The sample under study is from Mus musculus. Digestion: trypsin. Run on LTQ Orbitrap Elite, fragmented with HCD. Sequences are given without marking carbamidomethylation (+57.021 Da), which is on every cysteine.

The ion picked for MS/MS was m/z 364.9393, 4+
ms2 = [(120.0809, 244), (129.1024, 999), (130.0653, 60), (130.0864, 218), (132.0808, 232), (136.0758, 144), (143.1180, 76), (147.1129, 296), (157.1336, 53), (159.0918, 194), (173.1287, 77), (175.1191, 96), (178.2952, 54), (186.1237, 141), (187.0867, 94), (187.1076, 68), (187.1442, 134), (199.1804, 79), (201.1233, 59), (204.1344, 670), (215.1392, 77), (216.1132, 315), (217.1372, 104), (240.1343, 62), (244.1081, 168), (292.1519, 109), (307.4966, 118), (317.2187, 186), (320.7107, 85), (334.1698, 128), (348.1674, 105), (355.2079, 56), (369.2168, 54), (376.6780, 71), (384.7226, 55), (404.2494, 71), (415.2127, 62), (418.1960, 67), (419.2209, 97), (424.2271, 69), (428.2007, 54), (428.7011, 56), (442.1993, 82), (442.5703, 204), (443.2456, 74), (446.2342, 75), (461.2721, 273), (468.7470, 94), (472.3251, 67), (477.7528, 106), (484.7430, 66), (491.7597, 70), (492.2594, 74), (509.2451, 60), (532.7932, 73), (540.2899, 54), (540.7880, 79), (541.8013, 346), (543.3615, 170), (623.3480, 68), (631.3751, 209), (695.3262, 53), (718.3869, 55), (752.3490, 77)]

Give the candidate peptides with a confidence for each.
1. MGWKEGHGLGSLGK 99%

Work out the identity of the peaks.
147.1129 (y1); 204.1344 (y2); 317.2187 (y3); 404.2494 (y4); 461.2721 (y5); 631.3751 (y7); 384.7226 (y8 2+); 477.7528 (y10 2+); 541.8013 (y11 2+); 442.5703 (y13 3+); 442.1993 (b8 2+); 129.1024 (y1-H2O); 130.0864 (y1-NH3); 186.1237 (y2-H2O); 187.1076 (y2-NH3); 468.7470 (y10-H2O 2+); 532.7932 (y11-H2O 2+); 159.0918 (imm W)

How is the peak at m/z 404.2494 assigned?
Assignment for m/z 404.2494: y4, i.e. the last 4 residues (SLGK), charge 1+.